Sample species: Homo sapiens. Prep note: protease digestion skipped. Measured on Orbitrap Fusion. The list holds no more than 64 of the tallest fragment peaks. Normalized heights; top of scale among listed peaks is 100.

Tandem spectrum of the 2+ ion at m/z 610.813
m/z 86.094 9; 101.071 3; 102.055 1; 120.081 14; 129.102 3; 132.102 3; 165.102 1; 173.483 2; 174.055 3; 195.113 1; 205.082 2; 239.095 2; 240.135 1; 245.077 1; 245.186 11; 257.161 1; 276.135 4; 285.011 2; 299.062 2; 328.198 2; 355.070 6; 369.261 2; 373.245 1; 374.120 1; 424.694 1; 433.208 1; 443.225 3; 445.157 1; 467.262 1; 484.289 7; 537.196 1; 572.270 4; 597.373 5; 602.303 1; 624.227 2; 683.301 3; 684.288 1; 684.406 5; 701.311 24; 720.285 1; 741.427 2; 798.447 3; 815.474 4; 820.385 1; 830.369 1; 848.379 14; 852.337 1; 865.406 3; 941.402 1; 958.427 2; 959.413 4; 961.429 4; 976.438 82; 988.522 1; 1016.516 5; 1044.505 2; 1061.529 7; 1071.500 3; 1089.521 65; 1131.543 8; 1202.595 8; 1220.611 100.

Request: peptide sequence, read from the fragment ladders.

The precursor at m/z 610.813, charge 2+, has a neutral mass of 1219.611 Da.

y series | from C-terminus | start H2O + H+ (19.018):
y1 132.102: +113.084 = L/I
y2 245.186: +113.084 = L/I
y3 373.245: +128.059 = Q
Last y -> MH+ (whole peptide): 847.37 = an unread stretch

b series, read from the N-terminus, starting from a proton (1.007):
b2 257.161: +256.154 = a gap that may be K + Q (this step gives no order)
b3 328.198: +71.037 = A
b4 443.225: +115.027 = D
b5 572.270: +129.045 = E
b6 701.311: +129.041 = E
b7 848.379: +147.068 = F
b8 976.438: +128.059 = Q
b9 1089.521: +113.083 = L/I
Delta mass, final b ion to full peptide (MH+ minus water): 113.09 = L/I

That gives [256.154]ADEEFQLL; these steps do not settle the rest. I and L are not distinguished.

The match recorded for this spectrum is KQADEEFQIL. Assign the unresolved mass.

Gap 256.154 -> KQ (256.154)
The whole peptide comes to 1219.608 Da, against 1219.611 measured.

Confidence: 99%
Interpreted peaks:
m/z 101.071: Imm-Q
m/z 102.055: Imm-E
m/z 120.081: Imm-F
m/z 132.102: y1
m/z 240.135: b2-NH3
m/z 245.077: internal-DE
m/z 245.186: y2
m/z 257.161: b2
m/z 276.135: internal-FQ
m/z 328.198: b3
m/z 373.245: y3
m/z 374.120: internal-DEE
m/z 424.694: b7++
m/z 443.225: b4
m/z 445.157: internal-ADEE
m/z 572.270: b5
m/z 602.303: p-NH3++
m/z 683.301: b6-H2O
m/z 684.288: b6-NH3
m/z 701.311: b6
m/z 820.385: a7
m/z 830.369: b7-H2O
m/z 848.379: b7
m/z 958.427: b8-H2O
m/z 959.413: b8-NH3
m/z 976.438: b8
m/z 1061.529: a9
m/z 1089.521: b9
m/z 1220.611: p